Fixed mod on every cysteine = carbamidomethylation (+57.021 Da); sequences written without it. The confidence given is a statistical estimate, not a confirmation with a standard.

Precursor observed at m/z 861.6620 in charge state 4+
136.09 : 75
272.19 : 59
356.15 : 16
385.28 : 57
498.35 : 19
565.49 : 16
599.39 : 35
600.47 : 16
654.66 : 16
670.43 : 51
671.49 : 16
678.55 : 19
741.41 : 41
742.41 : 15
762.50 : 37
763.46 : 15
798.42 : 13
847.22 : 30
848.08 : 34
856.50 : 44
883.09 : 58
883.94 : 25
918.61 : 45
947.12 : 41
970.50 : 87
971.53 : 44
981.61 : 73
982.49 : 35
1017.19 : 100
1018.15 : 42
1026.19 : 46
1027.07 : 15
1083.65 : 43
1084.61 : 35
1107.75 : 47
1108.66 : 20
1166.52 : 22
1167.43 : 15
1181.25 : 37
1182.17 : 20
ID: AFHMDYYHTPLM[+15.9949]IGAAGSAYM[+15.9949]INDAATILPR (medium, 75%); or AFHM[+15.9949]DYYHTPLMIGAAGSAYM[+15.9949]INDAATILPR (very low, 20%)
Too few site-determining ions to place the modification firmly.
Organism: Danio rerio
Precursor neutral mass: 3442.619 Da
Assignments, assuming the first:
136.09,Y immonium
272.19,y2
356.15,b3
385.28,y3
498.35,y4
599.39,y5
600.47,y5 13C
670.43,y6
671.49,y6 13C
741.41,y7
742.41,y7 13C
762.50,b12++
847.22,b14++
856.50,y8
883.09,b15++
918.61,b16++
947.12,b17++
970.50,y9
971.53,y9 13C
981.61,b18-H2O++
1017.19,b19-H2O++
1026.19,b19++
1083.65,y10
1084.61,y10 13C
1107.75,b20++
1166.52,b9
1167.43,b9 13C
1181.25,b21++

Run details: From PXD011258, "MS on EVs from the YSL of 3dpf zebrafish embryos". The sample was prepared from Danio rerio. Experimental condition: material: extracellular vesicles. The digestion used trypsin. Spectra were recorded on LTQ Orbitrap using HCD fragmentation. Fragment masses are of low resolution, good to about 0.5 m/z.